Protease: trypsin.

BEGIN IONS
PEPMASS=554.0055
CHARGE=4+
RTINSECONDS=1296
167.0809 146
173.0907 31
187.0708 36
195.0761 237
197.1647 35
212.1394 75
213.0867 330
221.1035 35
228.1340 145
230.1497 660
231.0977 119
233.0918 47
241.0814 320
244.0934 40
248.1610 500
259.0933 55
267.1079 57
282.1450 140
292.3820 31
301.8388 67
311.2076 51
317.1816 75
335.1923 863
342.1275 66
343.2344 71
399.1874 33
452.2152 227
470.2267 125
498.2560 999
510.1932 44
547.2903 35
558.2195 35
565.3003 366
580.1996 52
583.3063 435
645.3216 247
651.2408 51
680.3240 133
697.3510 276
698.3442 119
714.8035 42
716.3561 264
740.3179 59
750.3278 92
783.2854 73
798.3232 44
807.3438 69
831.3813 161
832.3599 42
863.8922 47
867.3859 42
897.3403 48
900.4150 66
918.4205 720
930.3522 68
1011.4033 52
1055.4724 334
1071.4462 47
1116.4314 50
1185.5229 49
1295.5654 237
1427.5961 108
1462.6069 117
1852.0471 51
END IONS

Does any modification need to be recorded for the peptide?
No, none to report.

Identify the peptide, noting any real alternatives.
* EETKLNADQEHSDAFYSTK (0.99)

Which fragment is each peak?
187.07 is int. AD, 228.13 is int. LN, 230.15 is y2-H2O, 231.10 is a2, 241.08 is b2-H2O, 244.09 is int. DQ, 248.16 is y2, 259.09 is b2, 267.11 is int. EH, 317.18 is y3-H2O, 335.19 is y3, 342.13 is b3-H2O, 343.23 is int. TKL, 470.23 is b4-H2O, 498.26 is y4, 510.19 is int. DQEH, 583.31 is b5-H2O, 645.32 is y5, 697.35 is b6-H2O, 698.34 is b6-NH3, 716.36 is y6, 740.32 is b13-H2O^2, 798.32 is y14-NH3^2, 831.38 is y7, 900.42 is y8-H2O, 918.42 is y8, 1055.47 is y9, 1295.57 is b11, 1427.60 is y12

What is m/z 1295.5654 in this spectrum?
Assignment for m/z 1295.5654: b11, i.e. the first 11 residues (EETKLNADQEH), charge 1+.